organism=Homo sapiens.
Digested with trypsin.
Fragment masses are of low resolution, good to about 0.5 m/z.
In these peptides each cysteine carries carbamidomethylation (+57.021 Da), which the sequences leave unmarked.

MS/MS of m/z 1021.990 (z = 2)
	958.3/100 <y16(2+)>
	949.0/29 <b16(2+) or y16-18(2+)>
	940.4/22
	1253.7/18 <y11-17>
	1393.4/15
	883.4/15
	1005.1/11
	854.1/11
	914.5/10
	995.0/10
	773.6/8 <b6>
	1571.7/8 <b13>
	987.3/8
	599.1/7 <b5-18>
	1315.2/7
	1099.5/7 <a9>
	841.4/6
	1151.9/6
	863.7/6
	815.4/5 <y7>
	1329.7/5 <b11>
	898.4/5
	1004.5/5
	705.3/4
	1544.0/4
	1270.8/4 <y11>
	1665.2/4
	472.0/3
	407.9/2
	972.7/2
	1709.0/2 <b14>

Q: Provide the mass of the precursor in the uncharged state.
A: 2041.965 Da [(m/z − 1.00728) × 2].

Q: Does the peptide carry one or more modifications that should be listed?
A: None to report.

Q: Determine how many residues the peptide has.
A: The peptide has 17 residues.

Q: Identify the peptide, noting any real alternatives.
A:
- KTEEERPQETTNQHSTK - firm

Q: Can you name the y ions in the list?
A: y7, y11 and y16.